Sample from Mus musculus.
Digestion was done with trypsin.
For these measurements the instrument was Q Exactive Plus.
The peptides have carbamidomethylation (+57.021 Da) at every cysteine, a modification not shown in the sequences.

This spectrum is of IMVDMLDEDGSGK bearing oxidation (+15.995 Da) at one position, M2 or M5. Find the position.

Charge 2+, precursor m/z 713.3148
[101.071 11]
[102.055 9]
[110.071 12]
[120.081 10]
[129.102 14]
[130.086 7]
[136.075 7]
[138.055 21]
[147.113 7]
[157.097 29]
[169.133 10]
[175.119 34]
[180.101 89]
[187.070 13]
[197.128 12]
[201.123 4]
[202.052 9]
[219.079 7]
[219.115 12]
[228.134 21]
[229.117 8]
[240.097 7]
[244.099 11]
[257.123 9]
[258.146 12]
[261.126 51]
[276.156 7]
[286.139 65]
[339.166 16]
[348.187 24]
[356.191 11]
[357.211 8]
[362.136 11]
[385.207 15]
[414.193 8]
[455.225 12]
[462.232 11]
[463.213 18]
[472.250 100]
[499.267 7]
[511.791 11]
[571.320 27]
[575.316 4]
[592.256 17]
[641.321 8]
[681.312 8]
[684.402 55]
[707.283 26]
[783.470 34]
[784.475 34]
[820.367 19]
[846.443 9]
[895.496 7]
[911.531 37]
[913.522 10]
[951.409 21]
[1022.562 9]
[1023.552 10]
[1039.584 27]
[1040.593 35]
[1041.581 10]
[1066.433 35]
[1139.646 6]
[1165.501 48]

M2 is the site: IM(+15.99)VDMLDEDGSGK. b2 at 261.126, y10 at 1066.433 and y11 at 1165.501 can be matched with the modification on M2, but not with it on M5.

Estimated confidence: 99%
Annotation: 147.113 = y1, 348.187 = y4, 463.213 = y5, 592.256 = y6, 707.283 = y7, 820.367 = y8, 951.409 = y9, 1066.433 = y10, 1165.501 = y11, 261.126 = b2, 129.102 = y1-H2O, 130.086 = y1-NH3, 197.128 = b2-CH4SO, 681.312 = prec-CH4SO^2, 362.136 = int M(+15.99)VD, 102.055 = Imm-E
Another precursor seems to contribute: VGEVQQVLVPAER [z=2] - 157.097 = b2, 175.119 = y1, 286.139 = b3, 385.207 = b4, 472.250 = y4, 571.320 = y5, 641.321 = b6, 684.402 = y6, 783.470 = y7, 911.531 = y8, 1039.584 = y9